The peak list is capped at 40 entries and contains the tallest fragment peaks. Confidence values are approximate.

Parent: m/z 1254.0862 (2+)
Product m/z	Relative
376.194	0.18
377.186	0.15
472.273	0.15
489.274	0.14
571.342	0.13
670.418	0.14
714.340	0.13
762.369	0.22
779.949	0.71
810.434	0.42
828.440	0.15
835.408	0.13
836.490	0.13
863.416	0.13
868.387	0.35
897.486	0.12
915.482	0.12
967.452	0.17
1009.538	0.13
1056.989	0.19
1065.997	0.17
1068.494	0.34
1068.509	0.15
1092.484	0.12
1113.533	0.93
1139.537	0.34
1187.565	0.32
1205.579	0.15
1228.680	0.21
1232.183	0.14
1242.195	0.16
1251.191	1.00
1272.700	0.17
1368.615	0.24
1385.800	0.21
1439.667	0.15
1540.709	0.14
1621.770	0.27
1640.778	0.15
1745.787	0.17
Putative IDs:
1. FVEGDTITGGDLYATVFENTLMN (confidence 0.90)
Monoisotopic mass: 2506.1574 Da
Share of listed intensity explained: 34%
Bonds covered: 10 of 22
Protein's organism: Arabidopsis thaliana
Neutral mass: 2506.158 Da
Peptide ends: one end was not made by the enzyme
Residues the ladder does not order: F1-E3, G4-I7, G9-D11, F17-T20, L21-N23
Fragment assignments: 377.186 [y3] | 868.387 [y7] | 967.452 [y8] | 1068.509 [y9] | 1139.537 [y10] | 1745.787 [y16] | 376.194 [b3] | 762.369 [b7] | 863.416 [b8] | 1092.484 [b11] | 1205.579 [b12] | 1368.615 [b13] | 1439.667 [b14] | 1540.709 [b15] | 1187.565 [b12-H2O] | 1621.770 [b16-H2O]

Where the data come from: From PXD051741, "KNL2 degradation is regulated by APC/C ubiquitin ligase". In terms of species, the sample is from Arabidopsis thaliana. Sample conditions: extract: IgG bead affinity purification, in-gel tryptic digest. Protease used: trypsin. What were the spectra measured on? maXis.